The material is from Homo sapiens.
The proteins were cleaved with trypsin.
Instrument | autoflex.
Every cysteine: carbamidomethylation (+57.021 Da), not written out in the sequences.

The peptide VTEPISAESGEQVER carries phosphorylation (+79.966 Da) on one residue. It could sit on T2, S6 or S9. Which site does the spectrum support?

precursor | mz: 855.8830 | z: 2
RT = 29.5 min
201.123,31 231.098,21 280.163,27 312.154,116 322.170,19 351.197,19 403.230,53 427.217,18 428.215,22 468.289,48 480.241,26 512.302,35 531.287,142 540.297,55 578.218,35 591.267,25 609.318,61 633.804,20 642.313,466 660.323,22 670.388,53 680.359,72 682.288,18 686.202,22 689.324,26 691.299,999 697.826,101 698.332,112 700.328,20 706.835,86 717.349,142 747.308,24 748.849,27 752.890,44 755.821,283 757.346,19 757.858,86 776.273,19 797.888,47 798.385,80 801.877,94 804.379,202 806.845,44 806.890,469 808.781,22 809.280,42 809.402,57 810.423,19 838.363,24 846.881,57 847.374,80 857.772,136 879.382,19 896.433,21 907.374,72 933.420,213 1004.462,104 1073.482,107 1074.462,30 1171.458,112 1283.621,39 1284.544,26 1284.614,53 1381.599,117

VTEPIS(ph)AESGEQVER, modified at S6. On the basis of y7 at 804.379, y8 at 933.420 and y9 at 1004.462, the site that fits is S6, not S9. On the basis of y12++ at 691.299, y13++ at 755.821 and y12 at 1381.599, the site that fits is S6, not T2.

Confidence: very high
Annotation:
| m/z | ion |
|---|---|
| 403.230 | y3 |
| 531.287 | y4 |
| 660.323 | y5 |
| 717.349 | y6 |
| 804.379 | y7 |
| 933.420 | y8 |
| 1004.462 | y9 |
| 1171.458 | y10 |
| 1284.544 | y11 |
| 1381.599 | y12 |
| 691.299 | y12++ |
| 755.821 | y13++ |
| 201.123 | b2 |
| 427.217 | b4 |
| 540.297 | b5 |
| 907.374 | b8 |
| 642.313 | y5-H2O |
| 700.328 | y6-NH3 |
| 1073.482 | y10-H3PO4 |
| 1283.621 | y12-H3PO4 |
| 682.288 | y12-H2O++ |
| 706.835 | y13-H3PO4++ |
| 747.308 | y13-NH3++ |
| 757.346 | y14-H3PO4++ |
| 312.154 | b3-H2O |
| 609.318 | b6-H3PO4 |
| 680.359 | b7-H3PO4 |
| 809.402 | b8-H3PO4 |
| 896.433 | b9-H3PO4 |
| 512.302 | a5 |
| 879.382 | a8 |
| 806.890 | precursor-H3PO4++ |
| 846.881 | precursor-H2O++ |
| 847.374 | precursor-NH3++ |
| 231.098 | internal-TE |
| 578.218 | internal-PIS(ph)AE |
| 1284.614 | y12-H3PO4 iso1 |